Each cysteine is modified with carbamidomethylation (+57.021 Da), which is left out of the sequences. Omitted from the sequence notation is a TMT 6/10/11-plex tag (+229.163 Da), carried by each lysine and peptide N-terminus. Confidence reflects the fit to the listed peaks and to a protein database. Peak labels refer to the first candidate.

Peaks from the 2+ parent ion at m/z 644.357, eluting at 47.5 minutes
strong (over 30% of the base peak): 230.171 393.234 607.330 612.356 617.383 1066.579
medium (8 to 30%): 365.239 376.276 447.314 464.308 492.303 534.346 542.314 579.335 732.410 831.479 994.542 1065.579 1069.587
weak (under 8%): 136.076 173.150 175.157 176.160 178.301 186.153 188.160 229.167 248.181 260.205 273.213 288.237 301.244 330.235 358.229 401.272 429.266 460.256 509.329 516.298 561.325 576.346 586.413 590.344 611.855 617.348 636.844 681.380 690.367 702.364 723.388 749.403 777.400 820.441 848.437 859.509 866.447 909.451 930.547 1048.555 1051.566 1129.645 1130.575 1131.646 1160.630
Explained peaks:
376.276  y(1) +K
447.314  y(2) +A
534.346  y(3) +S
681.380  y(4) +M[+15.9949]
393.234  b(1) +Y
492.303  b(2) +V
607.330  b(3) +D
617.383  y(4)-CH4SO
732.410  y(5)-CH4SO
831.479  y(6)-CH4SO
690.367  b(4)-CH4SO
777.400  b(5)-CH4SO
848.437  b(6)-CH4SO
365.239  a(1)
464.308  a(2)
579.335  a(3)
612.356  p-CH4SO++
136.076  imm(Y)
230.171  tag ion
First choice: YVDM[+15.9949]SAK, 99%
PTMs: oxidation on M4
Theoretical neutral mass: 1286.6946 Da
Explained intensity: 69%
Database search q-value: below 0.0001
Protein's organism: Mus musculus
Precursor neutral mass: 1286.699 Da

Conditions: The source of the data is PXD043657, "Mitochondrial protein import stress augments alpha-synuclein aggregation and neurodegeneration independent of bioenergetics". The sample was sourced from Mus musculus. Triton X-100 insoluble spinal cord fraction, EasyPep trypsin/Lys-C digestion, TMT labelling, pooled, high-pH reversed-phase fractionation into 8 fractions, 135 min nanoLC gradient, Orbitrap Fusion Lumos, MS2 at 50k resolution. Experimental condition: material: spinal cord, Triton X-100 insoluble fraction; extract: 0.5% Triton X-100 insoluble fraction. Digestion of the proteins employed trypsin. Mass spectrometer used: Orbitrap Fusion Lumos.